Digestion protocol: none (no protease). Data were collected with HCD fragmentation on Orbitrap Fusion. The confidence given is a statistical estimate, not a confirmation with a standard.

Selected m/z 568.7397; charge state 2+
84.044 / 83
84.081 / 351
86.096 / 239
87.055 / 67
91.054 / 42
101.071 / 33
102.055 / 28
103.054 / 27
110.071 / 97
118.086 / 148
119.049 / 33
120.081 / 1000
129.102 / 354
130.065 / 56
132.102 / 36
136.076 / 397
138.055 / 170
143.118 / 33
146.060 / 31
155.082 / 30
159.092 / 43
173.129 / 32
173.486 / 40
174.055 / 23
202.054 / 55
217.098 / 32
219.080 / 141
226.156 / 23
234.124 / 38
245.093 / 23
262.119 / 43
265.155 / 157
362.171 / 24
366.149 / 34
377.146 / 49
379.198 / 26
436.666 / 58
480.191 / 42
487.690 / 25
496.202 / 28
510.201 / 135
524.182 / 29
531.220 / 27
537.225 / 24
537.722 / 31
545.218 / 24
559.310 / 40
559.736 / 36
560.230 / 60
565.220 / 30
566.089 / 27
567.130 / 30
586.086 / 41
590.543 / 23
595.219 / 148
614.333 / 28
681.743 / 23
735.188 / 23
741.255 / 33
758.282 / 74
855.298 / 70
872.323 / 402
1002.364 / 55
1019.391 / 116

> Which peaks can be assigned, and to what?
{"y1 +V": 118.09, "y2 +F": 265.16, "y3 +N": 379.20, "b2 +AM(ox)": 219.08, "b3 +F": 366.15, "b4 +N": 480.19, "b5 +D": 595.22, "b6 +Y": 758.28, "b7 +N": 872.32, "b8 +F": 1019.39, "y3-NH3": 362.17, "b2-CH4SO": 155.08, "b5-CH4SO": 531.22, "b6-NH3": 741.26, "b7-NH3": 855.30, "b8-NH3": 1002.36, "prec-H2O++": 559.74, "prec-NH3++": 560.23, "internal FN-CO": 234.12, "internal FN": 262.12, "internal FND": 377.15, "internal M(ox)FND": 524.18, "imm. N": 87.06, "imm. F": 120.08, "imm. Y": 136.08}

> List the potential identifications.
#1 AM(ox)FNDYNFV: 0.99

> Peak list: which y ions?
y1, y2 and y3.

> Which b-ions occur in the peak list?
b2, b3, b4, b5, b6, b7 and b8.